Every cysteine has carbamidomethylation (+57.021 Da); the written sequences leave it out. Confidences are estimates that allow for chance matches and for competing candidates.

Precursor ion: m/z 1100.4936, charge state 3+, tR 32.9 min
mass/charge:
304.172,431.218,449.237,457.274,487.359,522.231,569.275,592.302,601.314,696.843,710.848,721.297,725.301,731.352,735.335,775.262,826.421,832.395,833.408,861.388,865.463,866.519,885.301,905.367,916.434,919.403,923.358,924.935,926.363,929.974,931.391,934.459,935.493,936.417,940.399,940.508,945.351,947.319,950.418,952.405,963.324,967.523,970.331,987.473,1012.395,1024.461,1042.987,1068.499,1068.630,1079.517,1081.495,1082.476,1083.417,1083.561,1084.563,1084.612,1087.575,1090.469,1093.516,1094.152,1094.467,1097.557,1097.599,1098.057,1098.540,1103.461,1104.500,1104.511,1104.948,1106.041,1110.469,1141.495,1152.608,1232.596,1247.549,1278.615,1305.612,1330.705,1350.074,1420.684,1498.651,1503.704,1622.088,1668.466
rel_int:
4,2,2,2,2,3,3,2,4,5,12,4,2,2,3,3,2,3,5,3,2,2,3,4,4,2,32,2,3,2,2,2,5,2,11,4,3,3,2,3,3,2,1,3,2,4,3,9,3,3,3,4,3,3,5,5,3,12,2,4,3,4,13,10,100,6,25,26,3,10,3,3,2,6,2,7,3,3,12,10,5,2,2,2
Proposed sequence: FRPPPPQGDEAEVPESDM[Oxidation]GQTSSNEPEVEK, probability 0.60; other, probability 0.40
Measured neutral mass: 3298.459 Da
Labelled peaks: b(2) at 304.172, y(5) at 601.314, b(13)^2 at 710.848, b(17)^2 at 924.935, y(17)-H2O^2 at 931.391, y(17)^2 at 940.399, b(20)-NH3^2 at 1082.476, b(10)-NH3 at 1104.511, b(21)^2 at 1141.495, b(25)^2 at 1350.074, b(13) at 1420.684, y(28)^2 at 1498.651

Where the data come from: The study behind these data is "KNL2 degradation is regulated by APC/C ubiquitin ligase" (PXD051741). This one is from Arabidopsis thaliana. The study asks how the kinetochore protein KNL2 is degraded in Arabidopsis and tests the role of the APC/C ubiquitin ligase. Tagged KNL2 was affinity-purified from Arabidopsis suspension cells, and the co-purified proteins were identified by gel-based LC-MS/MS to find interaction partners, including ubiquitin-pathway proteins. Sample details: extract: IgG bead affinity purification, in-gel tryptic digest. Proteins were subjected to digestion with trypsin. MS instrument: maXis.